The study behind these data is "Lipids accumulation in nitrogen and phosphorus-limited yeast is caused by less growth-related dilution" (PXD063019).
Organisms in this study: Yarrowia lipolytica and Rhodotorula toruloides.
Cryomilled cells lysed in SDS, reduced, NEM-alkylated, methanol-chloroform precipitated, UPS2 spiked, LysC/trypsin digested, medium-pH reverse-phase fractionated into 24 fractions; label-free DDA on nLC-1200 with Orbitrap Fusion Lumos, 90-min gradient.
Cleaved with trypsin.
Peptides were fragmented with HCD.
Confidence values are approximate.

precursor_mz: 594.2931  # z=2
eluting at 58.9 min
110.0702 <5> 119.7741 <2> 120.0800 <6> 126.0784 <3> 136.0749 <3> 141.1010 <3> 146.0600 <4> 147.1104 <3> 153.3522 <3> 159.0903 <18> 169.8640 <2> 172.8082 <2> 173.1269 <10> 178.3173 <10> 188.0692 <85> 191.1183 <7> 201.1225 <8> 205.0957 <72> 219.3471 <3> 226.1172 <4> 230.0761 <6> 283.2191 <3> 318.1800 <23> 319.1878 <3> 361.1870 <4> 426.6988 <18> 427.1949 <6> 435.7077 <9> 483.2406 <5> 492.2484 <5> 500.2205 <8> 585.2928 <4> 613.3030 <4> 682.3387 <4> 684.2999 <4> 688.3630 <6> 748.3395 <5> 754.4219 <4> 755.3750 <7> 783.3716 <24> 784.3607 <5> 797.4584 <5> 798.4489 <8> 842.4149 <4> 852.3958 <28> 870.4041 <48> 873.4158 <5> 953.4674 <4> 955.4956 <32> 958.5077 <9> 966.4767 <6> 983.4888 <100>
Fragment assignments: y1 +W 205.0957; y2 +L 318.1800; y6 688.3630; y8 +NR 958.5077; b2 +ND 230.0761; b4 +NR 500.2205; b6 +PS 684.2999; b7 +V 783.3716; b8 +S 870.4041; b8(2+) 435.7077; b9 +L 983.4888; b9(2+) 492.2484; b8-H2O 852.3958; b8-H2O(2+) 426.6988; b8-NH3(2+) 427.1949; b9-H2O(2+) 483.2406; a7 755.3750; a9 955.4956; prec-H2O(2+) 585.2928; internal SL-CO 173.1269; internal SL 201.1225; imm W 159.0903
Possible sequences:
#1 NDNRPSVSLW | 99%
Modified residues: none
Elemental formula: C51H78N16O17
Theoretical neutral mass: 1186.5731 Da
Error: -1.2 ppm
Explained intensity: 68%
Bonds covered: 6 of 9
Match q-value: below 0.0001
Measured neutral mass: 1186.572 Da